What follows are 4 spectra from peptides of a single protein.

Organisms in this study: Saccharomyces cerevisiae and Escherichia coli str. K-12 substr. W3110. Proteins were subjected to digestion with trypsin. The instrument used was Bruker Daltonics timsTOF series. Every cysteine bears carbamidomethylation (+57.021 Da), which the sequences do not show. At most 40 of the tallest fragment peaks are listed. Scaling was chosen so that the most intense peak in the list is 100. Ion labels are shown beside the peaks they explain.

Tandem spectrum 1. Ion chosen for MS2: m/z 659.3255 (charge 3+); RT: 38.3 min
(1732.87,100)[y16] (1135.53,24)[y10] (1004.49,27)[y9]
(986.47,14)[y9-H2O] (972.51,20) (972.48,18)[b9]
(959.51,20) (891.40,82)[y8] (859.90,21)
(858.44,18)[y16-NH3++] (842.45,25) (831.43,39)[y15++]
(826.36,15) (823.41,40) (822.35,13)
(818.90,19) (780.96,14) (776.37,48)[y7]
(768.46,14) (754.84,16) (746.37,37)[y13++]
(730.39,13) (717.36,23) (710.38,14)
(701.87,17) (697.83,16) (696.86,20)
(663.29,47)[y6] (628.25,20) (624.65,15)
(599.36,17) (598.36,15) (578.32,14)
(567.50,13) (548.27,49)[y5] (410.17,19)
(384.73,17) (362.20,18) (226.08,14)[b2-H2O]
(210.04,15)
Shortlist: {"DQAGIDKIMIDLDGTENK": "99%"}

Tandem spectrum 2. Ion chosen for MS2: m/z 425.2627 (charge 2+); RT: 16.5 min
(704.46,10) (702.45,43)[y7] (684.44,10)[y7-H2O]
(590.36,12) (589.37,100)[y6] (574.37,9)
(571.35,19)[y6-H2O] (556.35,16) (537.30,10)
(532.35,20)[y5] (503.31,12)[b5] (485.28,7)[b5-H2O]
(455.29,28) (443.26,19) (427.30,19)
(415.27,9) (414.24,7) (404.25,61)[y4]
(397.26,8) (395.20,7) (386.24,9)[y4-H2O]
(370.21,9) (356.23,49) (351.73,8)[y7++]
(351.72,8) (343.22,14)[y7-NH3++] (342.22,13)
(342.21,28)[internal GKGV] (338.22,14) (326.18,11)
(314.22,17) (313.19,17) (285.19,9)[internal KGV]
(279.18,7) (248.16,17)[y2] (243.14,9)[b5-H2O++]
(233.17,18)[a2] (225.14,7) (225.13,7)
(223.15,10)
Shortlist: {"FLGKGVTK": "99%"}

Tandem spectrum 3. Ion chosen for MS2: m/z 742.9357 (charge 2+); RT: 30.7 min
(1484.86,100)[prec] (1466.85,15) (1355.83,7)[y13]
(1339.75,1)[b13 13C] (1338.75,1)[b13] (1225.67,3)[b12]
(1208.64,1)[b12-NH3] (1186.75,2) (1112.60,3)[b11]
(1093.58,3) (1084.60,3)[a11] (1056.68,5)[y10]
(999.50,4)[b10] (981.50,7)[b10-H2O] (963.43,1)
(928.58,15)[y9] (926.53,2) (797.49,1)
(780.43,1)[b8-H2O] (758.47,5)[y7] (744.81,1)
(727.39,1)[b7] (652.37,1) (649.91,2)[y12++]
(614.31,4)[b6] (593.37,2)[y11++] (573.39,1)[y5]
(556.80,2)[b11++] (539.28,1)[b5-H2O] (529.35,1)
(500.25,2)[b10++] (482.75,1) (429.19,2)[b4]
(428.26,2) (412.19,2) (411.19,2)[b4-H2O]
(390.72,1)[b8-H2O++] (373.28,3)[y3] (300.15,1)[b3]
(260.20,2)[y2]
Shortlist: {"EGIEKGIANSILIK": "99%"}

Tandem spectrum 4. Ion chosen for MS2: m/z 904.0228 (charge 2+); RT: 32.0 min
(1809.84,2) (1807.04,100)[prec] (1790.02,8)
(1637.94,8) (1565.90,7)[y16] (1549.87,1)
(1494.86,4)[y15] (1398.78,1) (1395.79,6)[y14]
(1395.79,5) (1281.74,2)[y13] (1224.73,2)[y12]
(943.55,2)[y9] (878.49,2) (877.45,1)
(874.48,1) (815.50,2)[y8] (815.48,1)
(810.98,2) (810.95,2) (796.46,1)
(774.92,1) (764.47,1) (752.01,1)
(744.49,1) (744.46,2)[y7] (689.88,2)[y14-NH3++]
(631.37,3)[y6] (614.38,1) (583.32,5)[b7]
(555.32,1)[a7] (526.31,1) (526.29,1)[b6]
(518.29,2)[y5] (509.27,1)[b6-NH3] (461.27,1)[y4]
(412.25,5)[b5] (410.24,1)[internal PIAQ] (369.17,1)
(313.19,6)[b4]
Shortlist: {"AVAAVNGPIAQALIGKDAK": "99%"}

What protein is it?
Enolase (eno, P0A6Q1, Escherichia coli).

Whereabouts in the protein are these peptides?
FLGKGVTK (59-66), AVAAVNGPIAQALIGKDAK (67-85), DQAGIDKIMIDLDGTENK (86-103), EGIEKGIANSILIK (329-342).

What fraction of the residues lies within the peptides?
Covered: 59 of 432 residues = 14%.